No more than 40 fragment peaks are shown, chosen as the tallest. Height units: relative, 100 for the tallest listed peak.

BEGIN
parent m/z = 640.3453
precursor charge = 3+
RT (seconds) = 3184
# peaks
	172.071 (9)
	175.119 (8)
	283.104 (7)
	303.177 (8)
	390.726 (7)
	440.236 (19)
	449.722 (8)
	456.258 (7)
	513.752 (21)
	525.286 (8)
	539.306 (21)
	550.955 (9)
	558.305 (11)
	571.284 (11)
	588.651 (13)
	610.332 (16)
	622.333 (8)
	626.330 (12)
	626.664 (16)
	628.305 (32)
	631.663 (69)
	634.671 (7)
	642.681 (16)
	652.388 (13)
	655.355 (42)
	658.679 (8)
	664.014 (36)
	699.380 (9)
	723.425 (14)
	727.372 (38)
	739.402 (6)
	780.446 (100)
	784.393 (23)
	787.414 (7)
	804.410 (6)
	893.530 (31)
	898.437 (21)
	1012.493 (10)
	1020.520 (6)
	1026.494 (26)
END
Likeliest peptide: RALDDGVGNQLGALVHQR (prob. 0.99)
Elemental formula: C80H135N29O26 | Calculated mass: 1918.0133 Da | Precursor error: +0.4 ppm | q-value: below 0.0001 | Protein: Far upstream element (FUSE) binding protein 3 (Fubp3, Q3TIX6) | Taxon: Mus musculus | Neutral mass: 1918.014 Da | Residues whose order the peaks leave open: R1-D4
Labelled peaks: 780.446 = y7, 727.372 = b7, 628.305 = b6, 893.530 = y8, 1026.494 = b10, 784.393 = b8, 513.752 = b10^2, 898.437 = b9, 539.306 = y4, 440.236 = y3, 723.425 = y6, 652.388 = y5, 571.284 = b5, 699.380 = a7, 172.071 = int. GN, 449.722 = b9^2, 303.177 = y2, 175.119 = y1, 634.671 = precursor-NH3^3, 390.726 = y7^2, 456.258 = b4

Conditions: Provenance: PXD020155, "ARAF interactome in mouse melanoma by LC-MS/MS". The biological source of the sample is Mus musculus. Recorded for this sample: strain: NRAS-mutated mouse melanoma cells; material: cultured melanoma cells; medium: HAM F-12 with 10% fetal bovine serum; extract: anti-ARAF immunoprecipitation, on-bead tryptic digest. Protein digestion was performed with trypsin. Note that the data were acquired on Q Exactive HF-X with HCD fragmentation.